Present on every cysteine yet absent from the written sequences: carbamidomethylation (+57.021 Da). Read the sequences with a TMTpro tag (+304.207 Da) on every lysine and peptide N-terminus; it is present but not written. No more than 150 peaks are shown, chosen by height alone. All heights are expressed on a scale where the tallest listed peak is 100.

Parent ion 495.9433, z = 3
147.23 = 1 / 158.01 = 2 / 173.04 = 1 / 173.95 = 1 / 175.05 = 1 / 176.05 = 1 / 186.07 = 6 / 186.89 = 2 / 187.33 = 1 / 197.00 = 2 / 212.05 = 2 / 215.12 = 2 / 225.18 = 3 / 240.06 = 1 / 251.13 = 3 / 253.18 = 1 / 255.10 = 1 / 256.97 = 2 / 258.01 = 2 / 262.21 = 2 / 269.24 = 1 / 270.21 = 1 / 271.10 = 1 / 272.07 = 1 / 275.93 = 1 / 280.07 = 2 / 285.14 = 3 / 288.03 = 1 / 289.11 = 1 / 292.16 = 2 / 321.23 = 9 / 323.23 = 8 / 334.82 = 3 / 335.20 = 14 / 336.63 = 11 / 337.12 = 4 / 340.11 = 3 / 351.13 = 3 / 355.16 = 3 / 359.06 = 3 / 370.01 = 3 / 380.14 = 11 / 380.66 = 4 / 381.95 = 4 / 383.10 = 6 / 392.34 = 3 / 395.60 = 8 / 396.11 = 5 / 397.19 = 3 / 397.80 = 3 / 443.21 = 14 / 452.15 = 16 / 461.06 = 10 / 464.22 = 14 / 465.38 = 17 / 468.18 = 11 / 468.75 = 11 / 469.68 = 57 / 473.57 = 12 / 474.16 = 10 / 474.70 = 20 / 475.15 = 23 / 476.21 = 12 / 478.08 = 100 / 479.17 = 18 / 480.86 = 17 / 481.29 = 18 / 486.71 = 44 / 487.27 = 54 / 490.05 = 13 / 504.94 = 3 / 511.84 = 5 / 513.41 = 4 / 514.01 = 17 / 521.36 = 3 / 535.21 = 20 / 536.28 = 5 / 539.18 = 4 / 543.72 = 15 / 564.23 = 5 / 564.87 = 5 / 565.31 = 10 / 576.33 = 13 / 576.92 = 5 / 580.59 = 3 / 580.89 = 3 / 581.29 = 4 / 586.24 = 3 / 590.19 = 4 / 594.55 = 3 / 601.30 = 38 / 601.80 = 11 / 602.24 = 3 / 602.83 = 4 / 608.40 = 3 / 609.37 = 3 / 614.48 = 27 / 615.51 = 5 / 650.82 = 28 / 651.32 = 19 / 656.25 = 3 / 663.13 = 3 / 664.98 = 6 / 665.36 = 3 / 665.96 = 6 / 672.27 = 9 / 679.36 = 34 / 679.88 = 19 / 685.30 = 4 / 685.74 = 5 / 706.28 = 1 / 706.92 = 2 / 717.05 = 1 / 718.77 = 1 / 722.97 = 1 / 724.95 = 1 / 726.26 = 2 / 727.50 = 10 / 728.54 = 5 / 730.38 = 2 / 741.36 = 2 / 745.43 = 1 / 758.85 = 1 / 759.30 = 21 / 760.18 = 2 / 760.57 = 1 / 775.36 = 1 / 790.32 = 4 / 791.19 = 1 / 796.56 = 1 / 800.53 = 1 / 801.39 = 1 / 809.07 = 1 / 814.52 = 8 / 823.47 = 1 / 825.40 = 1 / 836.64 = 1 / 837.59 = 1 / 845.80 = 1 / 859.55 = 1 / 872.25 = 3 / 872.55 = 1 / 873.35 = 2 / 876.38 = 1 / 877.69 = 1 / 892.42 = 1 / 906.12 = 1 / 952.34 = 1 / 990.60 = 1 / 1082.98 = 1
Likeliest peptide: VPIISHAECR (high)
Molecular formula: C58[13C]7H109N17[15N]2O18S
Mass error: -0.9 ppm
Explained intensity: 18%
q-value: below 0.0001
Organism: Streptomyces formicae
Precursor neutral mass: 1484.808 Da
Identified fragments:
335.20	y2
336.63	y5^2
380.14	y6^2
464.22	y3
490.05	p-18^3
511.84	b7^2
535.21	y4
536.28	y4 iso1
576.33	b8^2
614.48	b3
615.51	b3 iso1
672.27	y5
727.50	b4
728.54	b4 iso1
759.30	y6
760.18	y6 iso1
814.52	b5

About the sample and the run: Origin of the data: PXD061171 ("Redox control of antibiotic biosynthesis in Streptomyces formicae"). Taxon: Streptomyces formicae. Digest: trypsin. Fragment spectra were generated by CID and measured on Orbitrap Eclipse. Expect fragment mass errors of up to 0.5 m/z.